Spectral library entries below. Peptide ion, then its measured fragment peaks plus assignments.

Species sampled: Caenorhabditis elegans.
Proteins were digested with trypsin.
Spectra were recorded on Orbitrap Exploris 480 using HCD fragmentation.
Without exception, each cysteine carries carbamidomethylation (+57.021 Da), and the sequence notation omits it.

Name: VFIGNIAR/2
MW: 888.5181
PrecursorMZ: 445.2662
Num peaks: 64
120.080 623 F immonium
129.101 110
130.085 30
131.117 213
132.081 27
136.075 49
143.117 30 internal IG-CO
147.111 62
158.091 22 y1-NH3
171.112 22 internal IG
173.127 97
175.118 189 y1
180.101 34
183.111 26
197.127 48
199.179 26
201.122 55
208.097 27
211.106 20
216.112 36
219.148 654 a2
225.122 93
228.133 40 internal NI
233.164 108 internal FI-CO
234.144 42
242.149 231
244.108 54
247.143 313 b2
261.158 27 internal FI
270.142 23
274.186 24
285.155 44 internal IGN
305.182 65
322.195 34 y6++
343.159 41
356.192 19 internal GNIA
370.246 18
375.234 30
379.193 71
401.287 20
414.199 19
420.208 94
473.279 56 y4
490.261 56
490.784 23
530.303 646 y5
531.317 126
532.263 36
547.291 24
548.264 96
567.818 20
603.344 110
626.357 31 b6-H2O
629.410 52
643.384 999 y6
645.357 69
647.331 401
712.433 34
716.423 26
757.380 24
758.363 161
775.393 91
776.406 63
790.452 227 y7
Certainty: 99%

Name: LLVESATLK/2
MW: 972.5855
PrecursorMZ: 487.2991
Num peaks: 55
120.080 98
129.102 90 y1-H2O
130.086 20 y1-NH3
136.075 39
143.117 45
147.112 81 y1
173.127 68
175.118 30
183.111 15
185.164 52 internal LV-CO
199.180 873 a2
201.122 68 internal VE-CO
213.159 41 internal LV
227.174 428 b2
229.117 50 internal VE
232.140 33
242.114 21
243.134 21
246.126 27
251.149 15
260.196 59 y2
270.105 18
274.119 16
326.247 21 b3
329.183 17
341.181 31
342.199 14 internal LVE
355.198 26
361.244 71 y3
369.173 21
371.156 17
374.217 19 y7++
430.754 18 y8++
432.280 39 y4
446.271 18
452.215 16
458.307 39
470.222 33
477.788 18
484.242 21
517.334 19
519.313 155 y5
545.341 33
565.297 22
583.309 22
587.347 97
601.312 26
630.336 18
644.406 36
648.353 410 y6
729.411 40 y7-H2O
747.421 999 y7
757.454 24
772.458 37
860.505 201 y8
Certainty: 99%